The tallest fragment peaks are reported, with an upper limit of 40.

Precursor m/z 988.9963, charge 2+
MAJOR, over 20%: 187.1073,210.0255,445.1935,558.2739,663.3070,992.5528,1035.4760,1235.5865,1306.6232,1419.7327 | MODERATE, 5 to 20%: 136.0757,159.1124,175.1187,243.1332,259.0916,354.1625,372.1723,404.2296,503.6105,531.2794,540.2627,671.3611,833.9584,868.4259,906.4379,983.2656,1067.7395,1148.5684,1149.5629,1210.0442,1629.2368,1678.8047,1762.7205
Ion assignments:
a2	159.1124
b2	187.1073
int EI	243.1332
int EE	259.0916
y3	404.2296
b4	445.1935
b5-H2O	540.2627
b5	558.2739
y6	663.3070
b6	671.3611
y8	906.4379
y9	1035.4760
y10	1148.5684
y10 iso1	1149.5629
y11	1235.5865
y12	1306.6232
y13	1419.7327
Hits:
* SVEEILASLEKDGSDWAK: secure, 99%
Modified residues: none; Molecular formula: C86H137N21O32; Error: +2.1 ppm; Share of listed intensity explained: 69%; Bond coverage: 10 of 17; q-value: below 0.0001; Source protein: 3-hydroxyisobutyryl-CoA hydrolase, mitochondrial (hach-1, Q19278); Position in protein: 275-292; Measured neutral mass: 1975.978 Da; Order not fixed by the main ion series: S1-V2, K11-D12, G13-D15, W16-K18

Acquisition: Taxonomy: Caenorhabditis elegans. Recorded for this sample: material: whole worms; extract: tryptic digest of worm lysate. Enzyme used for proteolysis: trypsin. Note that the instrument was Q Exactive.